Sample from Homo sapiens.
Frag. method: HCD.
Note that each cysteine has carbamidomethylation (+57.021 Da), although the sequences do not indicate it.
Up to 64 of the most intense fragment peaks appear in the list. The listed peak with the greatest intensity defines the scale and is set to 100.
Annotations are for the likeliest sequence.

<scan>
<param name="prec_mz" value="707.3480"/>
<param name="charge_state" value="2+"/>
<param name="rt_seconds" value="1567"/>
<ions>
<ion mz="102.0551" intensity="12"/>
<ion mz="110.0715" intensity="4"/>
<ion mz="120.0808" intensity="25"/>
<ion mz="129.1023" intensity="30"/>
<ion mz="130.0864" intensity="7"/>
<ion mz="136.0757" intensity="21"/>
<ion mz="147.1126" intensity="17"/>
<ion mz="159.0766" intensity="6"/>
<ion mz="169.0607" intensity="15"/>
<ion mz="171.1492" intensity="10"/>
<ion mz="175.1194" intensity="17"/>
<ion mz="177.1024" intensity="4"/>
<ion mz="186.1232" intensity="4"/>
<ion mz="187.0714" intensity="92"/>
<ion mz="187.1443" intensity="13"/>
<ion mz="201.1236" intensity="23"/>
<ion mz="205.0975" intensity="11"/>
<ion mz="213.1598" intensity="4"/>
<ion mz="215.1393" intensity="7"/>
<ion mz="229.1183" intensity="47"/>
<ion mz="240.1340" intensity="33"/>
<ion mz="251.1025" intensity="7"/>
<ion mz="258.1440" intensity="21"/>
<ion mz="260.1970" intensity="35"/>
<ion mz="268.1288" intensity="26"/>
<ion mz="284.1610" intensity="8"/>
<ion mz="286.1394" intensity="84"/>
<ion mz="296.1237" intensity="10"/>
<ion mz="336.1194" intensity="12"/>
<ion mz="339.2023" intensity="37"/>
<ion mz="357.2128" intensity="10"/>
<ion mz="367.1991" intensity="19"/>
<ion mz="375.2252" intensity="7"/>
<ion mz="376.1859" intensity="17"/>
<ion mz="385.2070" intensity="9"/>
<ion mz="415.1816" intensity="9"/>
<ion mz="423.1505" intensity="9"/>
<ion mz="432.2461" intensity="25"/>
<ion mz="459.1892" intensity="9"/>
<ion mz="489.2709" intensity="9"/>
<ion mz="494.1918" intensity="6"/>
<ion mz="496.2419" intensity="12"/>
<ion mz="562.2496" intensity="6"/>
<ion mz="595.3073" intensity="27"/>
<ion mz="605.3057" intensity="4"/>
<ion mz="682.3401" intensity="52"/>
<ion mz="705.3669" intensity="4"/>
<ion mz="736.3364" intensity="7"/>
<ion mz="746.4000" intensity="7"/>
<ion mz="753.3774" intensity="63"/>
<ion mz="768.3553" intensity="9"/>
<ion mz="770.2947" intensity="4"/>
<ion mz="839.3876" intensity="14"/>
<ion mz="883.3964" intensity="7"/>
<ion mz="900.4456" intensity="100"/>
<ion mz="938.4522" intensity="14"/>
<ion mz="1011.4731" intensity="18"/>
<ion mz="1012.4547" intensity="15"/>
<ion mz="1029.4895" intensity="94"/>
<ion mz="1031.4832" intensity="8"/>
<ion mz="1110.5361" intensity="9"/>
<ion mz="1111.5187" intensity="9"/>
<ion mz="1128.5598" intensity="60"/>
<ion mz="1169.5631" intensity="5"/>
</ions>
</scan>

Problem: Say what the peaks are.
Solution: y1 +K = 147.1126 | y2 +L = 260.1970 | y3 +D = 375.2252 | y4 +G = 432.2461 | y5 +Y = 595.3073 | y6 +S = 682.3401 | y7 +A = 753.3774 | y8 +F = 900.4456 | y9 +E = 1029.4895 | y10 +V = 1128.5598 | b2 +EG = 187.0714 | b3 +V = 286.1394 | b4 +V = 385.2070 | y1-H2O = 129.1023 | y1-NH3 = 130.0864 | y3-H2O = 357.2128 | y9-H2O = 1011.4731 | y9-NH3 = 1012.4547 | y10-H2O = 1110.5361 | y11-H2O++ = 605.3057 | b2-H2O = 169.0607 | b3-H2O = 268.1288 | b4-H2O = 367.1991 | b5-H2O = 496.2419 | a1 = 102.0551 | a2 = 159.0766 | a3 = 258.1440 | int(VE-CO) = 201.1236 | int(VE) = 229.1183 | int(SY) = 251.1025 | int(YGD) = 336.1194 | int(VEF) = 376.1859 | int(SYGD) = 423.1505 | imm. F = 120.0808 | imm. Y = 136.0757

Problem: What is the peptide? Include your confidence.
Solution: EGVVEFASYGDLK - very high

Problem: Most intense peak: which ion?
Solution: m/z 900.4456 is assigned as y8, that is, the last 8 residues (FASYGDLK), charge 1+.